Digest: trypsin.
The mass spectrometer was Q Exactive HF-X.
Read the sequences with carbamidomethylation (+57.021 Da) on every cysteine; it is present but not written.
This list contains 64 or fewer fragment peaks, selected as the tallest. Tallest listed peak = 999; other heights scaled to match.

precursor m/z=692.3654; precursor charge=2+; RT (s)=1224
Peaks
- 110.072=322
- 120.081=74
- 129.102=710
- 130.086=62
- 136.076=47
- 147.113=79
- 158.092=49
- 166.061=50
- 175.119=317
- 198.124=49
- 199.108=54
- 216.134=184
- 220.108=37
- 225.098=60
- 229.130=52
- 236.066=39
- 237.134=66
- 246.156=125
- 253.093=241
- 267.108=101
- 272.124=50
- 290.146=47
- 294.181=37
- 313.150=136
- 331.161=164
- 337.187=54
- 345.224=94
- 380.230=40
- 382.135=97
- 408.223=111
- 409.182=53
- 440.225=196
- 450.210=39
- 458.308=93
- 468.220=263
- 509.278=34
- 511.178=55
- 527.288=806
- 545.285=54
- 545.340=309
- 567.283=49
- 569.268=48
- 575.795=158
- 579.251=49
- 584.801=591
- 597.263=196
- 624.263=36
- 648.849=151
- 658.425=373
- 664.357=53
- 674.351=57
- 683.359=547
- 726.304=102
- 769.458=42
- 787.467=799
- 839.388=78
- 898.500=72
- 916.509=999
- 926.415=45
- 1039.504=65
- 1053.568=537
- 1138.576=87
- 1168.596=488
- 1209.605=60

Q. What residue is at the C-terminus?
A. Arginine, symbol R.

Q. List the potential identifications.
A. SKDHEELSLVAR 0.99

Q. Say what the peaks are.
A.
* 175.119 = y1
* 246.156 = y2
* 345.224 = y3
* 458.308 = y4
* 545.340 = y5
* 658.425 = y6
* 787.467 = y7
* 916.509 = y8
* 1053.568 = y9
* 527.288 = y9(2+)
* 1168.596 = y10
* 584.801 = y10(2+)
* 648.849 = y11(2+)
* 216.134 = b2
* 331.161 = b3
* 468.220 = b4
* 597.263 = b5
* 726.304 = b6
* 839.388 = b7
* 926.415 = b8
* 1039.504 = b9
* 1138.576 = b10
* 1209.605 = b11
* 158.092 = y1-NH3
* 229.130 = y2-NH3
* 769.458 = y7-H2O
* 898.500 = y8-H2O
* 575.795 = y10-H2O(2+)
* 198.124 = b2-H2O
* 199.108 = b2-NH3
* 313.150 = b3-H2O
* 450.210 = b4-H2O
* 579.251 = b5-H2O
* 440.225 = a4
* 569.268 = a5
* 683.359 = parent-H2O(2+)
* 225.098 = DH-CO internal
* 253.093 = DH internal
* 267.108 = HE internal
* 382.135 = DHE internal
* 511.178 = DHEE internal
* 110.072 = Imm-H

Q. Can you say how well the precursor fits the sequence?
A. Calculated m/z: 692.3650; error: +0.6 ppm.

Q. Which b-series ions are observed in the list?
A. b2, b3, b4, b5, b6, b7, b8, b9, b10 and b11.